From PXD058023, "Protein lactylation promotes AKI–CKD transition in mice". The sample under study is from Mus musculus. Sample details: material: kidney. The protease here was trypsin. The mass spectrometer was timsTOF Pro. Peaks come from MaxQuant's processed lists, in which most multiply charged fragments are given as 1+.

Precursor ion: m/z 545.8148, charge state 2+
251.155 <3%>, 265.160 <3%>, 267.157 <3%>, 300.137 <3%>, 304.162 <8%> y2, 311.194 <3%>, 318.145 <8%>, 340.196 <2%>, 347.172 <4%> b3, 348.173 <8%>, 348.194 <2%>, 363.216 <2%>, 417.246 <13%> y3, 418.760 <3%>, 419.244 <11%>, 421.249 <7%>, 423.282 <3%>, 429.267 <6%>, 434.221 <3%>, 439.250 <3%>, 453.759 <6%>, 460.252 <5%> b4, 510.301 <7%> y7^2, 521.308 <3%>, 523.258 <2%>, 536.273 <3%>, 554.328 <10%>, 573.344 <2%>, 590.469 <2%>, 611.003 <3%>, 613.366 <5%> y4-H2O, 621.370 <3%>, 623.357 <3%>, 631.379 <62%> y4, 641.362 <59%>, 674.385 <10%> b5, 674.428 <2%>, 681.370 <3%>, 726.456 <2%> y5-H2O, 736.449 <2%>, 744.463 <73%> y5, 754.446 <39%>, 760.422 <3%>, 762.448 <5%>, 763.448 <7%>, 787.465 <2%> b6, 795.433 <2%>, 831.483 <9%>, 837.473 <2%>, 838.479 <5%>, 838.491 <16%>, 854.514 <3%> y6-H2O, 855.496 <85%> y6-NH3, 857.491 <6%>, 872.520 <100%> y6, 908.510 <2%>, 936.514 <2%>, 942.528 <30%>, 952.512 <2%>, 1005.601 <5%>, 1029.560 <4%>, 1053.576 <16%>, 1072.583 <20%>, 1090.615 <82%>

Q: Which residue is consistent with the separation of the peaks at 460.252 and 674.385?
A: The interval measures 214.133 and matches lysine (K) with hydroxyisobutyrylation, residue mass 214.132.

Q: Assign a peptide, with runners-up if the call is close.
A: AFQIK(hib)LER
Match confidence: 0.90
Alternative assignments: none found

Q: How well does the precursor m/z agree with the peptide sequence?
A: Calculated m/z: 545.8164; error: -2.9 ppm.